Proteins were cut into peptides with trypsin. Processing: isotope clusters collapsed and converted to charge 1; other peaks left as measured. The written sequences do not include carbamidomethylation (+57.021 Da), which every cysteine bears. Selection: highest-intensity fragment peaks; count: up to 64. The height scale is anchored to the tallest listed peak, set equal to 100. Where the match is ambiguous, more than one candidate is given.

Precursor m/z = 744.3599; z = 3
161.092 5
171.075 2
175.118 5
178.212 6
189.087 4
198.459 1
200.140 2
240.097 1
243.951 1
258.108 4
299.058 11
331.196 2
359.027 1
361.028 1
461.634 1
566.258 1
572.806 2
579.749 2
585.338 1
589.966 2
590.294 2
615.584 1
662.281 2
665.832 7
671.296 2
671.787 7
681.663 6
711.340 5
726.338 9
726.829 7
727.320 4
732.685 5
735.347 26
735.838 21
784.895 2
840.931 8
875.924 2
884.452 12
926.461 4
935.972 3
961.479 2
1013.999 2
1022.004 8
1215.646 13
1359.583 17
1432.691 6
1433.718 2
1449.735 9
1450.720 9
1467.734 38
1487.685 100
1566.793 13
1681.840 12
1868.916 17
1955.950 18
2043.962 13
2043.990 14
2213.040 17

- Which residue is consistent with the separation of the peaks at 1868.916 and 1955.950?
  Here the gap is 87.034, a match for serine (S) with its residue mass of 87.032.

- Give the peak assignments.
  y(1) +R at 175.12, y(5) at 585.34, y(11)²⁺ at 572.81, y(12) +A at 1215.65, y(13)²⁺ +D at 665.83, y(14) +H at 1467.73, y(15) +V at 1566.79, y(16)²⁺ +N at 840.93, y(17)²⁺ +S at 884.45, y(18) +T at 1868.92, y(19) +S at 1955.95, y(20)²⁺ +S at 1022.00, y(20)³⁺ at 681.66, b(2) +TS at 189.09, y(14)-H2O at 1449.74, y(14)-NH3 at 1450.72, y(17)-NH3²⁺ at 875.92, y(18)-NH3²⁺ at 926.46, b(2)-H2O at 171.08, b(3)-H2O at 258.11, a(2) at 161.09

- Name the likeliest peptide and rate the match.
  - TSSSTSNVHDAGASTSRPLAER: very strong